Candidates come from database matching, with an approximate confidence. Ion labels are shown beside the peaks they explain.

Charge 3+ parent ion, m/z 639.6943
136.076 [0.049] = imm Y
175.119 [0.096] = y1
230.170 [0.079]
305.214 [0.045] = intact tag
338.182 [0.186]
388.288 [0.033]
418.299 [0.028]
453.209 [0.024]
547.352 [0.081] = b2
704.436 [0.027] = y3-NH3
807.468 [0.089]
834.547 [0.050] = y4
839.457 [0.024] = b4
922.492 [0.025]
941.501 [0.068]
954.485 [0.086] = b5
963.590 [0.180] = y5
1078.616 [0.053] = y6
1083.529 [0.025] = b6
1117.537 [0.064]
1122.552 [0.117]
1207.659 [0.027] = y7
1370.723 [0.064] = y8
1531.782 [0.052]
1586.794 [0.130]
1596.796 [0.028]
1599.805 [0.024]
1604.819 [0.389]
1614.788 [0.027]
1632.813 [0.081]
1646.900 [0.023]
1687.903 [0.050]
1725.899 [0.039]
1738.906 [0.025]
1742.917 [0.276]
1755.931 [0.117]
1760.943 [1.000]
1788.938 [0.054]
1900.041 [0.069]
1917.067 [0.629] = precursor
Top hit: NK(tmtpro)YEDEINK(tmtpro)R, 99%
Modifications: a TMTpro tag on K2 and a TMTpro tag on K9 | Elemental formula: C71[13C]14H139N19[15N]4O26 | Calculated monoisotopic mass: 1916.0613 Da | Precursor error: -0.1 ppm | Explained intensity: 32% | Bonds covered: 6 of 9 | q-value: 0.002 | Measured neutral mass: 1916.061 Da | Residues whose order the peaks leave open: N1-K2, I7-K9

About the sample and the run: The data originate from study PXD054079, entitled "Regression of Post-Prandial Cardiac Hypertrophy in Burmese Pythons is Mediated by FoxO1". In terms of species, the sample is from Python bivittatus. Recorded for this sample: material: heart ventricle tissue; mixed: pooled feeding timepoints (TMT multiplex). The peptides come from proteins digested with trypsin. Measurements were performed with Q Exactive HF-X as the instrument. The peak lists were processed by MaxQuant, which moves fragments of known charge to their 1+ m/z.